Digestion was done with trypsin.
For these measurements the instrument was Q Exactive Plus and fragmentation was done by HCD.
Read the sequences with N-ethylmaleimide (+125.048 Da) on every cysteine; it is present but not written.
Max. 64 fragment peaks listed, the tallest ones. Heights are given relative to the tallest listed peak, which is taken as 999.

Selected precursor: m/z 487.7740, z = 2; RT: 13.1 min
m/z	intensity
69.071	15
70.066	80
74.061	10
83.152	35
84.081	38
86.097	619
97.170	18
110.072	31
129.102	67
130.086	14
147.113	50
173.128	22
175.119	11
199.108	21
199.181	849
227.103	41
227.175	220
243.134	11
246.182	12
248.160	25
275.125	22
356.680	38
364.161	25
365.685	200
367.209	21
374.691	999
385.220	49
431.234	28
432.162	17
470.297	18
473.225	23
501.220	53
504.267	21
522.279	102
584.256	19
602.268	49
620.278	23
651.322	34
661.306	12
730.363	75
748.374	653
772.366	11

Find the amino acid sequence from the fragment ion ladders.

Precursor m/z 487.7740 at 2+ works out to 973.533 Da neutral mass.

The y ladder begins at 19.018 (water plus a proton) and is read from the C-terminus:
y1 147.113: +128.095 = K
y2 248.160: +101.047 = T
y3 385.220: +137.060 = H
y4 522.279: +137.059 = H
y5 651.322: +129.043 = E
y6 748.374: +97.052 = P
The whole peptide (MH+) lies 226.17 above the last y ion, matching maybe L/I + L/I

Putting the steps together: (226.17 Da)PEHHTK. This is not a full sequence.

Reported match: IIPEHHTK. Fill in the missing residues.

226.17 = II (calculated 226.168)
Calculated mass 973.535 Da; observed 973.533 Da.

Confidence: 0.99
Assignments: {"147.113": "y1", "248.160": "y2", "385.220": "y3", "522.279": "y4", "651.322": "y5", "748.374": "y6", "374.691": "y6²⁺", "431.234": "y7²⁺", "227.175": "b2", "129.102": "y1-H2O", "130.086": "y1-NH3", "367.209": "y3-H2O", "504.267": "y4-H2O", "730.363": "y6-H2O", "365.685": "y6-H2O²⁺", "199.181": "a2", "199.108": "int. PE-CO", "227.103": "int. PE", "275.125": "int. HH", "364.161": "int. PEH", "501.220": "int. PEHH", "602.268": "int. PEHHT", "70.066": "imm P", "74.061": "imm T", "84.081": "imm K-NH3", "86.097": "imm L/I", "110.072": "imm H"}